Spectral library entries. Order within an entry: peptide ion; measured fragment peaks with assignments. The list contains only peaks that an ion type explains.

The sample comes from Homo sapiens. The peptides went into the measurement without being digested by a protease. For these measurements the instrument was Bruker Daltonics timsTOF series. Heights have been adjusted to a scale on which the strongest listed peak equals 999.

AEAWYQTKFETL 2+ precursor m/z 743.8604
272.123:127 "b(3)"
430.201:94 "a(4)"
458.198:303 "b(4)"
506.255:111 "y(8)-H2O++"
593.268:130 "a(5)"
621.271:150 "b(5)"
637.356:418 "y(5)"
643.819:60 "y(10)++"
678.302:55 "b(11)++"
720.385:62 "y(6)-H2O"
735.344:194 "precursor-NH3++"
738.397:539 "y(6)"
749.323:107 "b(6)"
848.451:216 "y(7)-H2O"
850.365:138 "b(7)"
866.455:659 "y(7)"
978.457:94 "b(8)"
1011.507:127 "y(8)-H2O"
1029.518:999 "y(8)"
1125.537:168 "b(9)"
1198.585:68 "y(9)-NH3"
1215.597:433 "y(9)"
1254.566:472 "b(10)"
1286.632:235 "y(10)"
Confidence in the match: firm

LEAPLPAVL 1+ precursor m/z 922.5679
231.163:26 "y(2)"
268.162:73 "int. PAV"
298.136:46 "int. EAP"
314.166:57 "b(3)"
379.228:188 "int. APLP"
393.209:71 "b(4)-H2O"
399.255:999 "y(4)"
411.218:188 "b(4)"
478.300:260 "int. PLPAV"
496.307:338 "a(5)"
524.304:394 "b(5)"
609.391:657 "y(6)"
664.400:67 "a(7)"
674.385:59 "b(7)-H2O"
680.425:226 "y(7)"
692.386:128 "b(7)"
Confidence in the match: good